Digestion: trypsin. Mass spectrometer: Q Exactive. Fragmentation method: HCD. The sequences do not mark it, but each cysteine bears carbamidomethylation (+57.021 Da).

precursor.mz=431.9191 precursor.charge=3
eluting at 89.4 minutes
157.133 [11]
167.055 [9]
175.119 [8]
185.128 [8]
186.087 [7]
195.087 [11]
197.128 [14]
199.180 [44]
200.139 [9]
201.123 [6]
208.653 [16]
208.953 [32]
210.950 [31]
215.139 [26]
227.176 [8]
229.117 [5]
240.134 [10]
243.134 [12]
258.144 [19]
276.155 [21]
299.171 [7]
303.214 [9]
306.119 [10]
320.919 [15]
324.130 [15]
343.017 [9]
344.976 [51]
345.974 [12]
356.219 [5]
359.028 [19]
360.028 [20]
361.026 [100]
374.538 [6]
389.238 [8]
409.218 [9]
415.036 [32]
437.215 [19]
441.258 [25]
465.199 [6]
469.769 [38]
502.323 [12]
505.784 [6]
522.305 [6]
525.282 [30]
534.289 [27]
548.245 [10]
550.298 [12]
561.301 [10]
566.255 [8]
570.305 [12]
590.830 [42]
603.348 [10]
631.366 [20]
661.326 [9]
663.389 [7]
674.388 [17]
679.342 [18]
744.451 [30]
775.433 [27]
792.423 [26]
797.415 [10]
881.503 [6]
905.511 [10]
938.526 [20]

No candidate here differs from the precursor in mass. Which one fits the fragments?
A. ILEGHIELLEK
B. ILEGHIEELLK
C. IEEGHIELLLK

ILEGHIELLEK, option A. Matching the b and y ions to the spectrum gives 17 for A, 14 for B and 4 for C.

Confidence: 99%
Matched peaks:
m/z 199.180: a2
m/z 227.176: b2
m/z 258.144: y2-H2O
m/z 276.155: y2
m/z 306.119: int(EGH-H2O)
m/z 324.130: int(EGH)
m/z 356.219: b3
m/z 389.238: y3
m/z 437.215: int(LEGH)
m/z 441.258: y7 2+
m/z 469.769: y8 2+
m/z 502.323: y4
m/z 522.305: a5
m/z 525.282: y9-H2O 2+
m/z 534.289: y9 2+
m/z 550.298: b5
m/z 590.830: y10 2+
m/z 631.366: y5
m/z 663.389: b6
m/z 744.451: y6
m/z 792.423: b7
m/z 881.503: y7
m/z 905.511: b8
m/z 938.526: y8